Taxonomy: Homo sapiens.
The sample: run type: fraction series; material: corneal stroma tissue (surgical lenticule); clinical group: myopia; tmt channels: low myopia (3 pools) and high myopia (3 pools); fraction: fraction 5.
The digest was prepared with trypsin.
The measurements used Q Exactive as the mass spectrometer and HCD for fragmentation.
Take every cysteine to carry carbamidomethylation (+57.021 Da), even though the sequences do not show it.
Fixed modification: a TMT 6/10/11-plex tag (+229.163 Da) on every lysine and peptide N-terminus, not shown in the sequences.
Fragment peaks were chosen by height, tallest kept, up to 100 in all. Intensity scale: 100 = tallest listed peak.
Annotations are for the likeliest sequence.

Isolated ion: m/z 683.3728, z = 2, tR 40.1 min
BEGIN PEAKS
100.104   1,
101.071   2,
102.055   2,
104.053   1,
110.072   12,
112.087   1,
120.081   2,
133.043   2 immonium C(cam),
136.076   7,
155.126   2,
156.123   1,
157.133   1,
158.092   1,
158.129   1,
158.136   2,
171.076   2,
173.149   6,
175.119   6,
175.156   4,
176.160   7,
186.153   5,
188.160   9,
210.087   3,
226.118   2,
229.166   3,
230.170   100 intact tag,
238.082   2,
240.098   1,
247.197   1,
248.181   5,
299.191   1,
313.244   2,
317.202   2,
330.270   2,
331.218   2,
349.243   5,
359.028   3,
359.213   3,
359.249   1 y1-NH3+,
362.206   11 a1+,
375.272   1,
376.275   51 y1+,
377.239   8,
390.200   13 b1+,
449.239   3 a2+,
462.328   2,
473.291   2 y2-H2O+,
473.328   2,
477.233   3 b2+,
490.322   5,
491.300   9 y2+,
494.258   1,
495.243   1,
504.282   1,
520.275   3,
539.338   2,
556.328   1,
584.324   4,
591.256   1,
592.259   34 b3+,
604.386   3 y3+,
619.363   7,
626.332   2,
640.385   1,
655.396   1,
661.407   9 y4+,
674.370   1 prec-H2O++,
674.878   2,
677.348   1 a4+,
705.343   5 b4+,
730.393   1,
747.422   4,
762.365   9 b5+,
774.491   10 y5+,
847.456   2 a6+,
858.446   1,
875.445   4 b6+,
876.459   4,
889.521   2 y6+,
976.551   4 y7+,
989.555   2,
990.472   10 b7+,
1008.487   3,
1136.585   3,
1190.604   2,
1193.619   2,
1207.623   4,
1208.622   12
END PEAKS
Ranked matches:
1. CSDLGLDK: 99%
Formula: C52[13C]8H102N12[15N]2O19S
Theoretical neutral mass: 1364.7375 Da
Matched intensity: 59%
Cleavages seen: 7 of 7
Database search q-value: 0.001
Protein: Decorin (DCN, P07585)
Neutral mass: 1364.731 Da